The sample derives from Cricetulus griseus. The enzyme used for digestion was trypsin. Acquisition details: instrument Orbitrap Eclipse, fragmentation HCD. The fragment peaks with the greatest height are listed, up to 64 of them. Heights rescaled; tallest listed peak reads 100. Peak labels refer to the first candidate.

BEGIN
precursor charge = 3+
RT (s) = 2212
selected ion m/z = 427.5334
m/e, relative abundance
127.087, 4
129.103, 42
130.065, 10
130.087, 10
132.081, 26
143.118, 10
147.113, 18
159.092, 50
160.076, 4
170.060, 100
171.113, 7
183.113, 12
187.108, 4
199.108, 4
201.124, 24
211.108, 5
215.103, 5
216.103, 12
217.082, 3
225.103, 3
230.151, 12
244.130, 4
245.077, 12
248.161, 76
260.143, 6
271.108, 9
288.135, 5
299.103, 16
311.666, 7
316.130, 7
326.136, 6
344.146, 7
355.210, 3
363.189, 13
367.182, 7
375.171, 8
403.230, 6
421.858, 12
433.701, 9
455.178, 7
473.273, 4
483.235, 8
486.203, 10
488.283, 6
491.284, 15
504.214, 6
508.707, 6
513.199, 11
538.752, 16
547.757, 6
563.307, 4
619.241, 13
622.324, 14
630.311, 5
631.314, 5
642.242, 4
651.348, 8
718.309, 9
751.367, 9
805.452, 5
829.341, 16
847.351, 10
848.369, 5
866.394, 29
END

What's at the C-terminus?
K = lysine.

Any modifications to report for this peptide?
No, none to report.

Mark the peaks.
y2	248.161
W immonium	159.092
y1-18	129.103
y7	866.394
y1	147.113
y9-18(2+)	538.752
y4	491.284
y5	622.324
y3	363.189
internal DE	245.077
y2-18	230.151
parent-17(3+)	421.858
y1-17	130.087
y6	751.367
y7(2+)	433.701
y8(2+)	483.235
internal MKD	375.171
y5(2+)	311.666
y6-18(2+)	367.182
internal EVD	344.146
b2	316.130
internal DEMK	504.214
y9(2+)	547.757
b8-17(2+)	508.707
internal EVD-18	326.136
internal MK	260.143
internal VD	215.103
a2	288.135
internal KD	244.130
y4-18	473.273
internal VD-28	187.108
internal DT	217.082

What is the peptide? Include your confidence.
WEVDEMKDTK (very high, 99%)

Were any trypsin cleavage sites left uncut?
n = 1; after K7.

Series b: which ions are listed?
b2.